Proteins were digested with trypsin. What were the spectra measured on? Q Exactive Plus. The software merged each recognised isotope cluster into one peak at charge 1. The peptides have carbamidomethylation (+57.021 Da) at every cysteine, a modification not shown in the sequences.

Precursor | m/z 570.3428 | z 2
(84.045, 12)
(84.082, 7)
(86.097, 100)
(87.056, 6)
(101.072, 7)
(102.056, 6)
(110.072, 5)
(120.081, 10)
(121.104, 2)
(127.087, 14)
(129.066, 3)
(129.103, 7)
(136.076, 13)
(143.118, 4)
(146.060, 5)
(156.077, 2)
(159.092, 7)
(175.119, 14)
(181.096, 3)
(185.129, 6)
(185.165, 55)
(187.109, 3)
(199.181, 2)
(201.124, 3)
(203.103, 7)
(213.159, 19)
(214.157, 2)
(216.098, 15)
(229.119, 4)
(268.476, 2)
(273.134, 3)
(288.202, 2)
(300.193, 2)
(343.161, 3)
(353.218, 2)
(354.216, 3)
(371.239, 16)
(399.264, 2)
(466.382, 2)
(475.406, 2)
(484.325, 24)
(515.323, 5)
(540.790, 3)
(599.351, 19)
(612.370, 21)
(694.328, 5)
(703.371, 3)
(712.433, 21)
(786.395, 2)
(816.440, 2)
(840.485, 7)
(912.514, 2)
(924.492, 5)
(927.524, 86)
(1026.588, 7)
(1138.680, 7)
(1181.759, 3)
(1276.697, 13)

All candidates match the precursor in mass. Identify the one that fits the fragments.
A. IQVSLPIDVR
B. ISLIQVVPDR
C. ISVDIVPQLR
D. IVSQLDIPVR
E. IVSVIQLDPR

Candidate D. The b and y ions that match come to 4 for A, 3 for B, 6 for C, 10 for D and 7 for E.

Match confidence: secure
Ions assigned: imm(L/I) 86.10, y8 927.52, a2 185.17, y4 484.33, y6 712.43, y5 599.35, b2 213.16, y3 371.24, int SQ 216.10, y1 175.12, imm(Q-NH3) 84.05, y9 1026.59, imm(Q) 101.07, y7 840.49, int LD 229.12, int LD-CO 201.12, y3-NH3 354.22, int VS 187.11, b3 300.19